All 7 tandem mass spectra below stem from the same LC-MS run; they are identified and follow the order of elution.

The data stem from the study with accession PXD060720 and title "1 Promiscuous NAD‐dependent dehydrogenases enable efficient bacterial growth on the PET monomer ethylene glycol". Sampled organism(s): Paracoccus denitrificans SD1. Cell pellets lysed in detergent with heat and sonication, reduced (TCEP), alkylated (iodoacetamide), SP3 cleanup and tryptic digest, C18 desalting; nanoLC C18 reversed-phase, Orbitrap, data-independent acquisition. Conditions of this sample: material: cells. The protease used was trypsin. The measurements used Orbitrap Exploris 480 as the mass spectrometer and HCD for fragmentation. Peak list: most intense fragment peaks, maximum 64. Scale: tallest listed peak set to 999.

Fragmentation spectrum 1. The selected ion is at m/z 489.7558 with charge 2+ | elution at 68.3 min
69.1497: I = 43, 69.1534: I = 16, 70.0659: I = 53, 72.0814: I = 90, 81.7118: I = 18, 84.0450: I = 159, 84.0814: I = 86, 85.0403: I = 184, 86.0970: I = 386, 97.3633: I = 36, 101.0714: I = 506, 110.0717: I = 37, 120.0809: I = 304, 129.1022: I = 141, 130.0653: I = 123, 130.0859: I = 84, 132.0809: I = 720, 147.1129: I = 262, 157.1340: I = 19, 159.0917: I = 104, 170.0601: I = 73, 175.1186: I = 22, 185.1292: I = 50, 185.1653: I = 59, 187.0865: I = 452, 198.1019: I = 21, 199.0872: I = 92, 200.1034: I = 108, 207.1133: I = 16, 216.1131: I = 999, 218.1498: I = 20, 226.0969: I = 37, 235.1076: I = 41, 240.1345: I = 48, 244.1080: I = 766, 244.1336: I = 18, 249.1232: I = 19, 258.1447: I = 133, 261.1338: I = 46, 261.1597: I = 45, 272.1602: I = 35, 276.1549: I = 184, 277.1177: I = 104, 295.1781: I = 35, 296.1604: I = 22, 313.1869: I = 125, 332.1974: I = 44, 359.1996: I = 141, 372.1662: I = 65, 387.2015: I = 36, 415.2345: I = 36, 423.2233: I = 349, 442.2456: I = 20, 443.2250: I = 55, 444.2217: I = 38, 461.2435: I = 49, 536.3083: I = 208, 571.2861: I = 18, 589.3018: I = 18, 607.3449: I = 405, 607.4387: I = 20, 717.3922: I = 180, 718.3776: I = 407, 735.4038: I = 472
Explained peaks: [(147.1129, "y1"), (276.1549, "y2"), (423.2233, "y3"), (536.3083, "y4"), (607.3449, "y5"), (735.4038, "y6"), (461.2435, "y7++"), (244.1080, "b2"), (372.1662, "b3"), (129.1022, "y1-H2O"), (130.0859, "y1-NH3"), (258.1447, "y2-H2O"), (717.3922, "y6-H2O"), (718.3776, "y6-NH3"), (359.1996, "y6-H2O++"), (226.0969, "b2-H2O"), (216.1131, "a2"), (157.1340, "internal AL-CO"), (185.1292, "internal AL"), (200.1034, "internal QA"), (249.1232, "internal FE-CO"), (261.1597, "internal LF"), (277.1177, "internal FE"), (313.1869, "internal QAL"), (332.1974, "internal ALF"), (84.0450, "imm. E-H2O"), (84.0814, "imm. K-NH3"), (86.0970, "imm. L/I"), (101.0714, "imm. Q"), (120.0809, "imm. F"), (159.0917, "imm. W")]
Proposed sequence: GWQALFEK
Assignment confidence: 0.99
Theoretical neutral mass: 977.4971 Da | Mass error: -0.0 ppm | Bonds covered: 7 of 7

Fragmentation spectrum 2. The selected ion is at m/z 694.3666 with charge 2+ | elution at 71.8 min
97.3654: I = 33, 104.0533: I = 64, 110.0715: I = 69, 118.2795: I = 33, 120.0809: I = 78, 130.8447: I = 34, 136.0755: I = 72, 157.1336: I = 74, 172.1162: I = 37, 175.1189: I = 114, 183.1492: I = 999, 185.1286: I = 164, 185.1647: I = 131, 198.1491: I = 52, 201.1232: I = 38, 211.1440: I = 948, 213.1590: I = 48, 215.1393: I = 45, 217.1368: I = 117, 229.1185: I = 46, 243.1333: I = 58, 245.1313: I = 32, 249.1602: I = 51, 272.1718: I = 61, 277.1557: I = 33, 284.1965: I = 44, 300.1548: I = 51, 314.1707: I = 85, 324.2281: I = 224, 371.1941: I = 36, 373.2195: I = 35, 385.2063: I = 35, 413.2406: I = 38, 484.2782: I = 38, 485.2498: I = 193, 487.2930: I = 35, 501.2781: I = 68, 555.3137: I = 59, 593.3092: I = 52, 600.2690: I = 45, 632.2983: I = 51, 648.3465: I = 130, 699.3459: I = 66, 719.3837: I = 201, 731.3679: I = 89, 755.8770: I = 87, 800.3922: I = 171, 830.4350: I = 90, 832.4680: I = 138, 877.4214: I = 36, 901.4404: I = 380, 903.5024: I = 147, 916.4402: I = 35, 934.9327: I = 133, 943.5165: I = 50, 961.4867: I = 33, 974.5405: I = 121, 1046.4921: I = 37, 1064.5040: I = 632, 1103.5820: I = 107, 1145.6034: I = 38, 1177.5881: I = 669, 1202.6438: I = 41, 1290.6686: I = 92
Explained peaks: [(175.1189, "y1"), (485.2498, "y3"), (699.3459, "y5"), (800.3922, "y6"), (901.4404, "y7"), (1064.5040, "y8"), (1177.5881, "y9"), (1290.6686, "y10"), (211.1440, "b2"), (324.2281, "b3"), (487.2930, "b4"), (1046.4921, "y8-H2O"), (183.1492, "a2"), (201.1232, "internal TV"), (249.1602, "internal IY-CO"), (277.1557, "internal IY"), (120.0809, "imm. F"), (136.0755, "imm. Y")]
Proposed sequence: PIIYTTVDFYR
Assignment confidence: 0.90
Theoretical neutral mass: 1386.7184 Da | Mass error: +0.2 ppm | Bonds covered: 8 of 10

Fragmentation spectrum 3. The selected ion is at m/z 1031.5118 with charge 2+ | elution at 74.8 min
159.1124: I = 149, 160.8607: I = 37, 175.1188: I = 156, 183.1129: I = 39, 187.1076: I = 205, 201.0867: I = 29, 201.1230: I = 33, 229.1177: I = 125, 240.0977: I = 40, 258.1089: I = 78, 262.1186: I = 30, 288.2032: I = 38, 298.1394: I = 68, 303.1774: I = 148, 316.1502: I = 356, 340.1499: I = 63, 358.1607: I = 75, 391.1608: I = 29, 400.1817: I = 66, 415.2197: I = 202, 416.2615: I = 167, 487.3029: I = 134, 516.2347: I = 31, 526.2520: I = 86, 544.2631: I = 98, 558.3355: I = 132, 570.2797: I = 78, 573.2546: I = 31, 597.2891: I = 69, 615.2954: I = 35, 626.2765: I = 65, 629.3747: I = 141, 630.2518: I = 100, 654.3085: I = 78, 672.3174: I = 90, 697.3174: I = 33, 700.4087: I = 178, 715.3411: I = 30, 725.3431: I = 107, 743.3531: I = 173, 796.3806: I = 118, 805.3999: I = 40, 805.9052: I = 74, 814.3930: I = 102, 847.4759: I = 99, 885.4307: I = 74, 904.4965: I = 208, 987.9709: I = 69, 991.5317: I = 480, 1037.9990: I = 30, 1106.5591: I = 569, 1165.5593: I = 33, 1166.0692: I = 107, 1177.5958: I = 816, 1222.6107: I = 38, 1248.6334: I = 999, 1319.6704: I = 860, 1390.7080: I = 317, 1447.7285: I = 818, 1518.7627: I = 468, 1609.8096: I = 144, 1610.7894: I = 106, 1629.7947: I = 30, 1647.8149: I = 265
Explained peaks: [(175.1188, "y1"), (288.2032, "y2"), (416.2615, "y4"), (487.3029, "y5"), (558.3355, "y6"), (629.3747, "y7"), (700.4087, "y8"), (847.4759, "y9"), (904.4965, "y10"), (991.5317, "y11"), (1106.5591, "y12"), (1177.5958, "y13"), (1248.6334, "y14"), (1319.6704, "y15"), (1390.7080, "y16"), (1447.7285, "y17"), (1518.7627, "y18"), (1647.8149, "y19"), (187.1076, "b2"), (316.1502, "b3"), (415.2197, "b4"), (544.2631, "b5"), (615.2954, "b6"), (672.3174, "b7"), (743.3531, "b8"), (814.3930, "b9"), (885.4307, "b10"), (1629.7947, "y19-H2O"), (298.1394, "b3-H2O"), (526.2520, "b5-H2O"), (597.2891, "b6-H2O"), (654.3085, "b7-H2O"), (725.3431, "b8-H2O"), (796.3806, "b9-H2O"), (159.1124, "a2"), (201.0867, "internal EA"), (201.1230, "internal VE-CO"), (229.1177, "internal VE"), (240.0977, "internal EAG-H2O"), (258.1089, "internal EAG"), (340.1499, "internal EVE-H2O"), (358.1607, "internal EVE")]
Proposed sequence: SVEVEAGAAAADSGFAAAAGALR
Assignment confidence: 0.99
Theoretical neutral mass: 2061.0127 Da | Mass error: -1.8 ppm | Bonds covered: 20 of 22

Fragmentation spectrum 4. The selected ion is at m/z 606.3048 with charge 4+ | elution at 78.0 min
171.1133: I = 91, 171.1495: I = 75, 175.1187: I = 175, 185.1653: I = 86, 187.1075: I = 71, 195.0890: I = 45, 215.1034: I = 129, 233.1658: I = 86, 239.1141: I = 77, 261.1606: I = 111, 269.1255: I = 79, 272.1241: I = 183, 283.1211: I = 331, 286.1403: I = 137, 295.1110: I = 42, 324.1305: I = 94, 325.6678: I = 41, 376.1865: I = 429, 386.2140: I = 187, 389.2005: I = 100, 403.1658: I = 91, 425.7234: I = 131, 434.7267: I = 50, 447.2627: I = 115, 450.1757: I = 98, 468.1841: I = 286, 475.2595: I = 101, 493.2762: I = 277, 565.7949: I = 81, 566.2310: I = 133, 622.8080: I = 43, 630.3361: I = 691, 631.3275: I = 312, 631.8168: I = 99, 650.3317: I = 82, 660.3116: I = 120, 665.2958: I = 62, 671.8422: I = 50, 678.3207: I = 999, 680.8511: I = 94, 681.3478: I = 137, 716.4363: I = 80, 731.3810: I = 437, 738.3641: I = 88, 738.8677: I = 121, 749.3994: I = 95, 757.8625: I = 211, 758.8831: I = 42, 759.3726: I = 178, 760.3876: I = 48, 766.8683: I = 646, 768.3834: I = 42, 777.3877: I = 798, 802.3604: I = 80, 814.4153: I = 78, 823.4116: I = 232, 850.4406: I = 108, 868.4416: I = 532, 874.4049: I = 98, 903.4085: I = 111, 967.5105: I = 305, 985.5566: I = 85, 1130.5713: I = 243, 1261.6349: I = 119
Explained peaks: [(175.1187, "y1"), (386.2140, "y3"), (630.3361, "y5"), (731.3810, "y6"), (868.4416, "y7"), (434.7267, "y7++"), (967.5105, "y8"), (1130.5713, "y9"), (565.7949, "y9++"), (680.8511, "y11++"), (738.3641, "y12++"), (766.8683, "y13++"), (823.4116, "y14++"), (681.3478, "y18+++"), (195.0890, "b2"), (324.1305, "b3"), (468.1841, "b5"), (283.1211, "b6++"), (678.3207, "b7"), (777.3877, "b8"), (389.2005, "b8++"), (850.4406, "y7-H2O"), (425.7234, "y7-H2O++"), (475.2595, "y8-H2O++"), (671.8422, "y11-H2O++"), (757.8625, "y13-H2O++"), (814.4153, "y14-H2O++"), (450.1757, "b5-H2O"), (660.3116, "b7-H2O"), (759.3726, "b8-H2O"), (749.3994, "a8"), (171.1133, "internal IG"), (187.1075, "internal DV-CO"), (215.1034, "internal DV"), (239.1141, "internal HT"), (272.1241, "internal GDV"), (286.1403, "internal IGD"), (295.1110, "internal MY"), (403.1658, "internal GDVM"), (738.8677, "y12++ 13C")]
Proposed sequence: GHEGSPLVIGDVMYVHTPFPNR
Assignment confidence: 0.99
Theoretical neutral mass: 2421.1899 Da | Mass error: +0.1 ppm | Bonds covered: 17 of 21

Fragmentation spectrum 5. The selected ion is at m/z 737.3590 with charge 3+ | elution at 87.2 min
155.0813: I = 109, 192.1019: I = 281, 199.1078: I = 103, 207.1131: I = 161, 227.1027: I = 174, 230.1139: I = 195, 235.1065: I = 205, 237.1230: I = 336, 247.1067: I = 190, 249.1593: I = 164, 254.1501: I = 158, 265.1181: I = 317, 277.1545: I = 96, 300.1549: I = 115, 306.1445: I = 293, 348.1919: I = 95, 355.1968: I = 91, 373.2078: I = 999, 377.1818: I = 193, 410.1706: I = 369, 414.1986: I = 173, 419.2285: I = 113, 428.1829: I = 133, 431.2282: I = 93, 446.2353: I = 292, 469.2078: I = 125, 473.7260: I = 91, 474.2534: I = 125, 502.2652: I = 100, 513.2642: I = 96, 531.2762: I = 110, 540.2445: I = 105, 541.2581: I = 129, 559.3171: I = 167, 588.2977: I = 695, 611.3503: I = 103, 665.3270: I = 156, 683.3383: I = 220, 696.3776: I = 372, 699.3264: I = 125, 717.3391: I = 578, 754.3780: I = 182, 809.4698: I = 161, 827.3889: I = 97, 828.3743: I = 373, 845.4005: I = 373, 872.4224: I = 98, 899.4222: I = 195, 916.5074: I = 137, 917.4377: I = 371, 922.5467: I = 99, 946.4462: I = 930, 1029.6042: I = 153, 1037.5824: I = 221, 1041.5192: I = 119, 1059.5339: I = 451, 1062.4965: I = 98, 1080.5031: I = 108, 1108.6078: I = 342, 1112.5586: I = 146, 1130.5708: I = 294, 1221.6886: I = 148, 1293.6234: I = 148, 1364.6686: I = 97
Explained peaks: [(373.2078, "y3"), (474.2534, "y4"), (531.2762, "y5"), (588.2977, "y6"), (717.3391, "y7"), (845.4005, "y8"), (946.4462, "y9"), (473.7260, "y9++"), (1059.5339, "y10"), (1130.5708, "y11"), (1293.6234, "y12"), (1364.6686, "y13"), (265.1181, "b2"), (428.1829, "b3"), (683.3383, "b6"), (917.4377, "b8"), (1080.5031, "b9"), (355.1968, "y3-H2O"), (513.2642, "y5-H2O"), (699.3264, "y7-H2O"), (827.3889, "y8-H2O"), (828.3743, "y8-NH3"), (414.1986, "y8-H2O++"), (1041.5192, "y10-H2O"), (1112.5586, "y11-H2O"), (247.1067, "b2-H2O"), (410.1706, "b3-H2O"), (665.3270, "b6-H2O"), (899.4222, "b8-H2O"), (1062.4965, "b9-H2O"), (237.1230, "a2"), (199.1078, "internal TP"), (207.1131, "internal AY-CO"), (227.1027, "internal PE"), (230.1139, "internal TQ"), (235.1065, "internal AY"), (249.1593, "internal YL-CO"), (277.1545, "internal YL"), (306.1445, "internal AAY"), (348.1919, "internal YLA"), (377.1818, "internal AAYA"), (419.2285, "internal YLAA"), (469.2078, "internal AYAY")]
Proposed sequence: YTYLAAYAYALTQEGGTPEK
Assignment confidence: 0.99
Theoretical neutral mass: 2209.0579 Da | Mass error: -1.2 ppm | Bonds covered: 14 of 19
Further peaks fit a co-eluting peptide: GPVLADLLHLPSSR (2+), giving b2 155.0813, b3 254.1501, y4 446.2353, y5 559.3171, y6 696.3776, y8 922.5467, b10 1029.6042, y10 1108.6078, y11 1221.6886

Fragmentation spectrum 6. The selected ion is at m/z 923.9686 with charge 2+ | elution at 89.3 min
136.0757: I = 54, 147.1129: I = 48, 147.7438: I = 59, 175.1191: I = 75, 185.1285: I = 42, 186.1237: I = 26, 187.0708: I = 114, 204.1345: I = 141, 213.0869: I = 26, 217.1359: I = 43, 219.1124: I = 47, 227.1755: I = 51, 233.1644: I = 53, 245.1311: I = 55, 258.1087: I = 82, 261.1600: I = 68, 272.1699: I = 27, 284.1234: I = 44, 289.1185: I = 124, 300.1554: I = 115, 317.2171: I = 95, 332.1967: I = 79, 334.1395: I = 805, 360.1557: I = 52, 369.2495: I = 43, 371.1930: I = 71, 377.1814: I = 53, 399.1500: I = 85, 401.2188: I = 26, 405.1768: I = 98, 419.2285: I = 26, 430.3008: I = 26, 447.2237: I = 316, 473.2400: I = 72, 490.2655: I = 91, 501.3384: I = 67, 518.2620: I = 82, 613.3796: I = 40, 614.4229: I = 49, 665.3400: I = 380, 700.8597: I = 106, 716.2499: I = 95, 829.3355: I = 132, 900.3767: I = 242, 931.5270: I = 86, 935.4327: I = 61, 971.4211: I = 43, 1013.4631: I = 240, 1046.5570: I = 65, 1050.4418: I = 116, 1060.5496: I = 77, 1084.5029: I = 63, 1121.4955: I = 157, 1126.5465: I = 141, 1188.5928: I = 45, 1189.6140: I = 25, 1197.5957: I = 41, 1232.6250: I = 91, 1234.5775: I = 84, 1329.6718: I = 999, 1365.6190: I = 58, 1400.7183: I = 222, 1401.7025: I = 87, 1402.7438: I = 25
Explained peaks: [(147.1129, "y1"), (204.1345, "y2"), (317.2171, "y3"), (430.3008, "y4"), (501.3384, "y5"), (614.4229, "y6"), (931.5270, "y9"), (1046.5570, "y10"), (1232.6250, "y12"), (1329.6718, "y13"), (665.3400, "y13++"), (1400.7183, "y14"), (700.8597, "y14++"), (187.0708, "b2"), (334.1395, "b3"), (447.2237, "b4"), (518.2620, "b5"), (186.1237, "y2-H2O"), (419.2285, "a4"), (490.2655, "a5"), (185.1285, "internal LA"), (219.1124, "internal AF"), (227.1755, "internal II"), (233.1644, "internal FL-CO"), (261.1600, "internal FL"), (284.1234, "internal PGE"), (300.1554, "internal GEI"), (332.1967, "internal AFL"), (371.1930, "internal GEIA"), (399.1500, "internal PGED")]
Proposed sequence: DAFLAPGEDMGEIAIIGK
Assignment confidence: 0.99
Theoretical neutral mass: 1845.9183 Da | Mass error: +2.4 ppm | Bonds covered: 13 of 17

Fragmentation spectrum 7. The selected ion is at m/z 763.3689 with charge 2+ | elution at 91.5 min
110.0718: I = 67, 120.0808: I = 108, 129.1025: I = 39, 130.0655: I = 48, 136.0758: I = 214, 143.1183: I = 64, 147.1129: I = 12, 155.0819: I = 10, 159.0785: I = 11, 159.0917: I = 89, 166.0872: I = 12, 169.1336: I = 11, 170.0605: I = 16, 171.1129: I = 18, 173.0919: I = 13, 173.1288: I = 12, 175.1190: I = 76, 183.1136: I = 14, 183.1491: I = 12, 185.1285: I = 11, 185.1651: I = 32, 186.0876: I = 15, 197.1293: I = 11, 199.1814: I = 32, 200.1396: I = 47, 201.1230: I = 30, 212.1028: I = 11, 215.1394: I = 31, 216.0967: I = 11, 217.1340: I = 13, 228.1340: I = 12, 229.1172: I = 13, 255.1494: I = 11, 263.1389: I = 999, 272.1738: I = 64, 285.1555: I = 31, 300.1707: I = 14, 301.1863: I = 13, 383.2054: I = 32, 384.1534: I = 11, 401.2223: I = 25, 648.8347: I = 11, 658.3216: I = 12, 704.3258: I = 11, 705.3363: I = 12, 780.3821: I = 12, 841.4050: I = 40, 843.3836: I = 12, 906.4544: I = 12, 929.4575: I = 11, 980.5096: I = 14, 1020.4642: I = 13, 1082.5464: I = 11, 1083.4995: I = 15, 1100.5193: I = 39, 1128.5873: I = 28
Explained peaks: [(166.0872, "y1"), (263.1389, "y2"), (300.1707, "b2"), (401.2223, "b3"), (1100.5193, "b10"), (383.2054, "b3-H2O"), (841.4050, "b7-NH3"), (1082.5464, "b10-H2O"), (1083.4995, "b10-NH3"), (272.1738, "a2"), (186.0876, "internal GQ"), (197.1293, "internal LT-H2O"), (215.1394, "internal LT"), (216.0967, "internal QS"), (120.0808, "imm. F"), (136.0758, "imm. Y"), (159.0917, "imm. W")]
Proposed sequence: WLTIEQSGQGYPF
Assignment confidence: 0.90
Theoretical neutral mass: 1524.7249 Da | Mass error: -1.1 ppm | Bonds covered: 5 of 12